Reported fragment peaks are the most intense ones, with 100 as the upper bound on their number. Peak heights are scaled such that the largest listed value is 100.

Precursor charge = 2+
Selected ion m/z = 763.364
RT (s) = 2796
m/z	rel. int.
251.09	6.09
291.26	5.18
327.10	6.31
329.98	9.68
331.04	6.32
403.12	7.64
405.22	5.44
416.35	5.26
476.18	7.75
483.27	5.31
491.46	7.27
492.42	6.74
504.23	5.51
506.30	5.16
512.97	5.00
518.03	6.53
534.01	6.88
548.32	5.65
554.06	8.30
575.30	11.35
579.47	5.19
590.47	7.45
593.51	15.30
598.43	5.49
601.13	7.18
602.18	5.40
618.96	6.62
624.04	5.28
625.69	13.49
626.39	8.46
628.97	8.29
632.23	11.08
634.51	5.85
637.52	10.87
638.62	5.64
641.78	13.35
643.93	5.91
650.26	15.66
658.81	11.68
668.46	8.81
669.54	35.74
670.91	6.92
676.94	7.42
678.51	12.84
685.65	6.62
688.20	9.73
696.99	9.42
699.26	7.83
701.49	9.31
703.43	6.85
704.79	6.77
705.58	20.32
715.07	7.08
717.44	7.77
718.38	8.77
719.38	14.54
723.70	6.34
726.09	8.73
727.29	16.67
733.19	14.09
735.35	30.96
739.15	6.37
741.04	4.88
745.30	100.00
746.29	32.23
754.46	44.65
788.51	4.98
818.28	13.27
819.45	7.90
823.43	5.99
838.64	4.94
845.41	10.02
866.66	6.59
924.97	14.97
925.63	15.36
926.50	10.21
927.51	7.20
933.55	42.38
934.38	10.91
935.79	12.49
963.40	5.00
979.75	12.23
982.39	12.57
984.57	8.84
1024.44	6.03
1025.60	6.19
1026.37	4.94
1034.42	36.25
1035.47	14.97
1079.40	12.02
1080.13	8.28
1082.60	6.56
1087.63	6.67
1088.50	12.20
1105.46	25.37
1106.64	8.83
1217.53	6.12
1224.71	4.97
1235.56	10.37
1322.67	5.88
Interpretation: AVSYATDDGQNLSGK - firm
Mods: none
Molecular formula: C63H100N18O26
Theoretical neutral mass: 1524.7056 Da
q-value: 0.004
Precursor neutral mass: 1524.713 Da
Order not shown by the fragments: A1-V2, S3-Y4, G9-L12, G14-K15
Annotation: 291.26 [y3], 403.12 [b4-H2O], 575.30 [b6-H2O], 669.54 [y13-H2O^2], 678.51 [y13^2], 703.43 [y7], 754.46 [p-H2O^2], 818.28 [y8], 819.45 [y8 M+1], 823.43 [b8], 933.55 [y9], 934.38 [y9 M+1], 1034.42 [y10], 1035.47 [y10 M+1], 1088.50 [y11-NH3], 1105.46 [y11], 1106.64 [y11 M+1], 1217.53 [b12-H2O], 1235.56 [b12], 1322.67 [b13]

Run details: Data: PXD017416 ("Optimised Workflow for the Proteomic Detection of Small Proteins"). Recorded for this sample: organism: Bacillus subtilis; strain: 168 trp+; material: cells; extract: Arg-C digest; method: LTQ Orbitrap Elite, CID. Ions fragmented via CID. Fragment masses are of low resolution, good to about 0.5 m/z.